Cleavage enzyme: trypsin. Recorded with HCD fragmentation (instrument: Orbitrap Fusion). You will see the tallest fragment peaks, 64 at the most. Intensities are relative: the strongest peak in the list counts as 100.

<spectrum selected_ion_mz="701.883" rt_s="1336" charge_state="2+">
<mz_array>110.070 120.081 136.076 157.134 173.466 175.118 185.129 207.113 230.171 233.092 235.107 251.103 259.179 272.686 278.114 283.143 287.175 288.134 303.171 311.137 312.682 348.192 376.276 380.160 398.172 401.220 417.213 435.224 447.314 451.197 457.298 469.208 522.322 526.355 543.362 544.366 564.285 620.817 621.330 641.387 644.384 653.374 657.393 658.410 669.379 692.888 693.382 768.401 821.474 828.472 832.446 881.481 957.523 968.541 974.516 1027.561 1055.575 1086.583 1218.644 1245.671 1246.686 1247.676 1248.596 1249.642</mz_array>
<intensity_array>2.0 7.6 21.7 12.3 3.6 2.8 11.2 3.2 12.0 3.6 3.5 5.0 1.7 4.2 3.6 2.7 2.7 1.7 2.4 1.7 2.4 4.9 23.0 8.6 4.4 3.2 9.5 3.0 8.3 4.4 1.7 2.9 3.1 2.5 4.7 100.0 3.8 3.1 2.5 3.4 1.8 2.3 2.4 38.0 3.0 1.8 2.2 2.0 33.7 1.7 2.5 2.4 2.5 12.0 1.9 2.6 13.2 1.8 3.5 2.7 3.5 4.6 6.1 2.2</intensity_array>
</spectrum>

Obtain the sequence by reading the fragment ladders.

The neutral mass of the precursor (m/z 701.883, 2+) is 1401.751 Da.

Reading the y ions from the C-terminus, with water plus a proton (19.018) as the start:
y1 376.276: +357.258 = K(+229.16)
y2 447.314: +71.038 = A
y3 544.366: +97.052 = P
y4 658.410: +114.044 = N
y5 821.474: +163.064 = Y
y6 968.541: +147.067 = F
y7 1055.575: +87.034 = S
y8 1218.644: +163.069 = Y
Remainder from the last y ion to MH+: 184.11 = possibly A + L/I (order not shown)

Beginning at a proton (1.007), read the b ions from the N-terminus:
b2 185.129: +184.122 = possibly A + L/I (order not shown)
b3 348.192: +163.063 = Y
b4 435.224: +87.032 = S

From these steps alone: <184.122>YSFYNPAK[TMT6plex].

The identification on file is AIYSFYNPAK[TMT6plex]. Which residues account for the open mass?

Gap 184.122 -> AI (184.121)
The peptide's calculated mass is 1401.750 Da.

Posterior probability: 99%
Fragment assignments: 544.366 (y3) | 658.410 (y4) | 821.474 (y5) | 376.276 (y1) | 136.076 (Y immonium) | 1055.575 (y7) | 157.134 (a2) | 230.171 (cleaved tag) | 968.541 (y6) | 185.129 (b2) | 417.213 (b4-18) | 380.160 (YSF-18 internal) | 447.314 (y2) | 120.081 (F immonium) | 251.103 (YS internal) | 348.192 (b3) | 398.172 (YSF internal) | 564.285 (b5-18) | 233.092 (YS-18 internal) | 278.114 (YN internal) | 235.107 (SF internal) | 1218.644 (y8) | 641.387 (y4-17) | 207.113 (SF-28 internal) | 435.224 (b4) | 283.143 (NPA internal) | 526.355 (y3-18) | 311.137 (FY internal)